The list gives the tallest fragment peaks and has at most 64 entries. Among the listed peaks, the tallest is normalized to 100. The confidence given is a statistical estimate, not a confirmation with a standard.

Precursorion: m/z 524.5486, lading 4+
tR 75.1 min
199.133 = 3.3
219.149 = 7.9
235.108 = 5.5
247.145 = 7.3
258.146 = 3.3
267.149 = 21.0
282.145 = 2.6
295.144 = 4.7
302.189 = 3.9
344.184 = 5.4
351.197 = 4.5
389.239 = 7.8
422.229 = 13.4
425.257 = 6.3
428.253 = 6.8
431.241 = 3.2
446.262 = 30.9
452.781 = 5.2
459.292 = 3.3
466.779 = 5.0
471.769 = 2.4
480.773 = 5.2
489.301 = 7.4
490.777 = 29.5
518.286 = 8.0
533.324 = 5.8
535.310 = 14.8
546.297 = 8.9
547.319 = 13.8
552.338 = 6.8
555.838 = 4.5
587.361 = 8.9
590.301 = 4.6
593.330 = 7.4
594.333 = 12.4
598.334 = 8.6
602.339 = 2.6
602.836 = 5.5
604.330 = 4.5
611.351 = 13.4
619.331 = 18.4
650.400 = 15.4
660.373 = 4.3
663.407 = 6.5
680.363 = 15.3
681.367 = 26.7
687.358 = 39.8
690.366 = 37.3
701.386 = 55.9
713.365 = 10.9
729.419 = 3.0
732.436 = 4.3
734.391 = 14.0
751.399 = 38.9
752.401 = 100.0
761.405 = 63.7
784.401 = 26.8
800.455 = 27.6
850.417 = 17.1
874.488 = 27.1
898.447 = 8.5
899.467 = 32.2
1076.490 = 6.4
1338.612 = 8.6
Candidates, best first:
  RQHLKSVMLQIAATELEK (0.99)
Calculated mass: 2094.1619 Da; Mass error: +1.6 ppm; Cleavages seen: 12 of 17; Residues the ladder does not order: R1-H3, S6-V7, L16-K18
Peak labels:
y7: 761.405
y6: 690.366
b8++: 490.777
y8: 874.488
y5: 619.331
b4: 535.310
b9++: 547.319
b10++: 611.351
b3: 422.229
y4: 518.286
y3: 389.239
b5: 663.407
b7++: 425.257
b10-NH3++: 602.836
internal TEL: 344.184
b6-H2O: 732.436
y2-H2O: 258.146
b10-H2O++: 602.339

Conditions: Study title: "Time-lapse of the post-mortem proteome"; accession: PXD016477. Source species: Mus musculus. This study follows the proteome of the mouse mandible (dentary) through post-mortem time to see which cellular pathways persist or change after death. Dentaries from adult male mice kept at 21 °C after death were collected at 1, 3, 6, 24, 96, 168 and 720 h post-mortem, with three or four dentaries per time point, and compared by label-free spectral counting. Sample conditions: strain: CBB6F1; material: mandible (dentary); genotype: wild type; treatment: post-mortem at 21 °C; time: 24 h post-mortem. The sample was digested using trypsin. The instrument was Q Exactive.